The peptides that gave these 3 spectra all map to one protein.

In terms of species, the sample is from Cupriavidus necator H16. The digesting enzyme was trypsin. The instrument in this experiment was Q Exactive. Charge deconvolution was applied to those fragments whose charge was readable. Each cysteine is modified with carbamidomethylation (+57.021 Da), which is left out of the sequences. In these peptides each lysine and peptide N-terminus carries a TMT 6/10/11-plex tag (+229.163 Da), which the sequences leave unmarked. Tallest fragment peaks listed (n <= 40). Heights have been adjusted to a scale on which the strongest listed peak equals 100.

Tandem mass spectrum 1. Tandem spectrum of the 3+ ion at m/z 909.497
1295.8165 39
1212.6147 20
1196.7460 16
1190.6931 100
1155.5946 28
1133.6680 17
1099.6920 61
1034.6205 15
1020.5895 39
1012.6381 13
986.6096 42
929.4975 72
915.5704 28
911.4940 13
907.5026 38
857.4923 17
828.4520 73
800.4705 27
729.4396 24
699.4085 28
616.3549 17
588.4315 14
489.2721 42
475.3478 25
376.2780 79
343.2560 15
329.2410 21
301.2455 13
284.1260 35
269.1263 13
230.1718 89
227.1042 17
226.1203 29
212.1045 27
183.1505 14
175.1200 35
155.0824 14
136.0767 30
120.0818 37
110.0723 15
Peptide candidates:
  VCPIETPEGPNIGLINSLALYAR (99%)
Fragment assignments: 175.12 = y1, 907.50 = y8, 1020.59 = y9, 1133.67 = y10, 1190.69 = y11, 329.24 = b1, 489.27 = b2, 699.41 = b4, 828.45 = b5, 929.50 = b6, 1155.59 = b8, 1212.61 = b9, 911.49 = b6-H2O, 301.25 = a1, 155.08 = internal-GP, 212.10 = internal-PN, 227.10 = internal-PE, 269.13 = internal-GPN, 284.13 = internal-PEG, 136.08 = Imm-Y, 230.17 = whole tag

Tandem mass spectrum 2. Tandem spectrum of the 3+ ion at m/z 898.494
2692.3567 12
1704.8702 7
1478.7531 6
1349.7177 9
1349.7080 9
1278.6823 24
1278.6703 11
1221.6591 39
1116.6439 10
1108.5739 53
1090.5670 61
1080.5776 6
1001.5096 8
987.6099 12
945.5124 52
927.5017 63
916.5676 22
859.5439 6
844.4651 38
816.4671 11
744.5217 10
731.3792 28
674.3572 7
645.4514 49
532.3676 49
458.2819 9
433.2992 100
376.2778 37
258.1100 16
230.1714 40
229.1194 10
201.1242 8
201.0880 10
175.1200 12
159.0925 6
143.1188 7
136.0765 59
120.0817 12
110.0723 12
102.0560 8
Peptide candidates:
  LDESGITYIGAEVEAGDVLVGK (99%)
Fragment assignments: 376.28 = y1, 433.30 = y2, 532.37 = y3, 645.45 = y4, 744.52 = y5, 859.54 = y6, 916.57 = y7, 987.61 = y8, 1116.64 = y9, 458.28 = b2, 674.36 = b4, 731.38 = b5, 844.47 = b6, 945.51 = b7, 1108.57 = b8, 1221.66 = b9, 1278.68 = b10, 1349.72 = b11, 1478.75 = b12, 927.50 = b7-H2O, 1090.57 = b8-H2O, 816.47 = a6, 1080.58 = a8, 201.09 = internal-AE, 201.12 = internal-EV-CO, 229.12 = internal-EV, 258.11 = internal-GAE, 102.06 = Imm-E, 136.08 = Imm-Y, 230.17 = whole tag

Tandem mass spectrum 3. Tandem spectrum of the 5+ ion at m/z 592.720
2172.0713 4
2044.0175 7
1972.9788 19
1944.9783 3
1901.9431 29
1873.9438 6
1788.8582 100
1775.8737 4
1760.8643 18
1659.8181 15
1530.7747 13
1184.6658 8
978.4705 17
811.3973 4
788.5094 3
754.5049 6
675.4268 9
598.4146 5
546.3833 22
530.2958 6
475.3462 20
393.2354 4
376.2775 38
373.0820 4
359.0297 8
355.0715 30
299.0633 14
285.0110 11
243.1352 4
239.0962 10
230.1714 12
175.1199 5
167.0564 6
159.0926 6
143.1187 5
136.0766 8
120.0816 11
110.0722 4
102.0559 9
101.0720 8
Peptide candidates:
  YHWFDIRPADEELAAQLEAVK (99%)
Fragment assignments: 376.28 = y1, 475.35 = y2, 546.38 = y3, 675.43 = y4, 788.51 = y5, 393.24 = b1, 530.30 = b2, 978.47 = b5, 1530.77 = b10, 1659.82 = b11, 1788.86 = b12, 1901.94 = b13, 1972.98 = b14, 2044.02 = b15, 2172.07 = b16, 1760.86 = a12, 1873.94 = a13, 1944.98 = a14, 243.14 = internal-EL, 101.07 = Imm-Q, 102.06 = Imm-E, 110.07 = Imm-H, 120.08 = Imm-F, 136.08 = Imm-Y, 159.09 = Imm-W, 230.17 = whole tag

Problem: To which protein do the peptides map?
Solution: DNA-directed RNA polymerase subunit beta (rpoB, Q0K606).

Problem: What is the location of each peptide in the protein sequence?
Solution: VCPIETPEGPNIGLINSLALYAR (562-584), LDESGITYIGAEVEAGDVLVGK (871-892), YHWFDIRPADEELAAQLEAVK (1014-1034).

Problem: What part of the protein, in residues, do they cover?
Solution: 5% of the protein: 66 of 1368 residues.